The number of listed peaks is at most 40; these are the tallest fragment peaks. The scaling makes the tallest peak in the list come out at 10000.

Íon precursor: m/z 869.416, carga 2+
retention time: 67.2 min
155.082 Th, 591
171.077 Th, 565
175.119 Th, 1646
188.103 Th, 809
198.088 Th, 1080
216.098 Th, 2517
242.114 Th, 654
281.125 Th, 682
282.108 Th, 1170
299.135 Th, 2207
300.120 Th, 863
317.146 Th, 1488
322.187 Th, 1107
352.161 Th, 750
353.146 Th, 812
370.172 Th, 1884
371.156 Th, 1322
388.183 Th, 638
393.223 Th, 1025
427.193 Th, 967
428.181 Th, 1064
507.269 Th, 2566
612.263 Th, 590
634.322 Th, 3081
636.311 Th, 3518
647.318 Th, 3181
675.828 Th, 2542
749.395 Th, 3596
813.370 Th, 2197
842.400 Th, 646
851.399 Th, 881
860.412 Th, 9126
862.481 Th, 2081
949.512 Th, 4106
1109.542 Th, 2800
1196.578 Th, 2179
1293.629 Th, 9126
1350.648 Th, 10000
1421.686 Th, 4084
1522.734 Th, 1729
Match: QSTAGPSC[Carbamidomethyl]SLLENAFR (99%)
Formula: C72H116N22O26S; Monoisotopic mass: 1736.8152 Da; Matched intensity: 88%; Backbone bonds with an ion: 14 of 15; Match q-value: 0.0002; Species: Danio rerio; Precursor neutral mass: 1736.817 Da
Fragment matches:
155.082 Th, 591 [internal GP]
171.077 Th, 565 [?]
175.119 Th, 1646 [y1]
188.103 Th, 809 [a2]
198.088 Th, 1080 [b2-H2O]
216.098 Th, 2517 [b2]
242.114 Th, 654 [internal GPS]
281.125 Th, 682 [?]
282.108 Th, 1170 [?]
299.135 Th, 2207 [b3-H2O]
300.120 Th, 863 [b3-NH3]
317.146 Th, 1488 [b3]
322.187 Th, 1107 [y2]
352.161 Th, 750 [?]
353.146 Th, 812 [?]
370.172 Th, 1884 [b4-H2O]
371.156 Th, 1322 [b4-NH3]
388.183 Th, 638 [b4]
393.223 Th, 1025 [y3]
427.193 Th, 967 [b5-H2O]
428.181 Th, 1064 [b5-NH3]
507.269 Th, 2566 [y4]
612.263 Th, 590 [b7-NH3]
634.322 Th, 3081 [?]
636.311 Th, 3518 [y5]
647.318 Th, 3181 [y11^2]
675.828 Th, 2542 [y12^2]
749.395 Th, 3596 [y6]
813.370 Th, 2197 [?]
842.400 Th, 646 [?]
851.399 Th, 881 [?]
860.412 Th, 9126 [parent-H2O^2]
862.481 Th, 2081 [y7]
949.512 Th, 4106 [y8]
1109.542 Th, 2800 [y9]
1196.578 Th, 2179 [y10]
1293.629 Th, 9126 [y11]
1350.648 Th, 10000 [y12]
1421.686 Th, 4084 [y13]
1522.734 Th, 1729 [y14]

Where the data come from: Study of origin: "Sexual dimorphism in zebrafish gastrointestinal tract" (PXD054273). Organism of origin: Danio rerio. Protein cleavage by trypsin. The instrument was Q Exactive HF, and the fragmentation method was HCD.